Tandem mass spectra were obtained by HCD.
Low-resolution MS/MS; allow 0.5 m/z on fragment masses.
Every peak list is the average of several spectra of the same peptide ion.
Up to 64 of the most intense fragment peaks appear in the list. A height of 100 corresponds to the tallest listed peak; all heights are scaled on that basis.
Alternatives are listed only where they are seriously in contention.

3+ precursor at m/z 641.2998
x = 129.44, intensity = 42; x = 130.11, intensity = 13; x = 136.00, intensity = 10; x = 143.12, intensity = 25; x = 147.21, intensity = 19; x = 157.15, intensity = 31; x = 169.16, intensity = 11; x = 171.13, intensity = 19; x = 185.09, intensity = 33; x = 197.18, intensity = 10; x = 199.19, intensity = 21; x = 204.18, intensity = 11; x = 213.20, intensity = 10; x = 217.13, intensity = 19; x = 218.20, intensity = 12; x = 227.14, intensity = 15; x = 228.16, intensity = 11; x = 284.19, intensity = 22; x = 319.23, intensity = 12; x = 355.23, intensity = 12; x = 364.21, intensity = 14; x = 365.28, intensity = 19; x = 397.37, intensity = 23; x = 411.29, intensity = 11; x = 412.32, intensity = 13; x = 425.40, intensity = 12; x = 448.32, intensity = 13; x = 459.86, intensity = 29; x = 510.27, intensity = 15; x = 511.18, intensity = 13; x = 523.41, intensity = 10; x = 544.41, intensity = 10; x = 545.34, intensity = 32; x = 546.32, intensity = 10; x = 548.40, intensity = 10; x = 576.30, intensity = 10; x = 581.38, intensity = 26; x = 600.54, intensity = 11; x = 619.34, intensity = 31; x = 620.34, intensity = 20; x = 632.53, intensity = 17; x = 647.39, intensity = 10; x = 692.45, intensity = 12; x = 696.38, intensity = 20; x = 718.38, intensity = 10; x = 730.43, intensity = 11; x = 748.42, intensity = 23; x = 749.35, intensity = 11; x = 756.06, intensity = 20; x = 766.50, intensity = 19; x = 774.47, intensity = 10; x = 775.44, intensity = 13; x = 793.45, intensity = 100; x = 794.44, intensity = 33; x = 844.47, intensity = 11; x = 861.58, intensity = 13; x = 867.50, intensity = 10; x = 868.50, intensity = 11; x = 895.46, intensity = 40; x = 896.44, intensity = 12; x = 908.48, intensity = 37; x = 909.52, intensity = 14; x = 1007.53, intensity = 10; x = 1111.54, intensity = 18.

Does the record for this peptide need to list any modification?
Yes. Modification list: oxidation on M9.

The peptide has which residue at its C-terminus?
Residue: lysine (K).

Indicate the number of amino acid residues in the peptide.
Peptide length = 17 residues.

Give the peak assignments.
147.21 y1+ +K, 218.20 y2+ +A, 365.28 y3+ +F, 581.38 y5+ +SE, 696.38 y6+ +D, 793.45 y7+ +P, 397.37 y7++, 908.48 y8+ +D, 756.06 y13++, 185.09 b2+ +SP, 284.19 b3+ +V, 412.32 b4+ +K, 766.50 b7+ +PEQ, 867.50 b8+ +T, 130.11 y1-NH3+, 775.44 y7-H2O+, 748.42 b7-H2O+, 425.40 b8-H2O++, 1111.54 b10-H2O+, 157.15 a2+, 749.35 b7-H2O+ iso1, 794.44 y7+ iso1, 909.52 y8+ iso1

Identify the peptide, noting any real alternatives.
- SPVKPEQTM(ox)DPDSEFAK 99%

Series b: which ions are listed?
b2, b3, b4, b7 and b8.

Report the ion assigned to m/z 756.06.
The signal at m/z 756.06 corresponds to y13++, namely the last 13 residues (PEQTMDPDSEFAK), charge 2+.

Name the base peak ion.
Ion y7+ is the peak at m/z 793.45: the last 7 residues (PDSEFAK), charge 1+.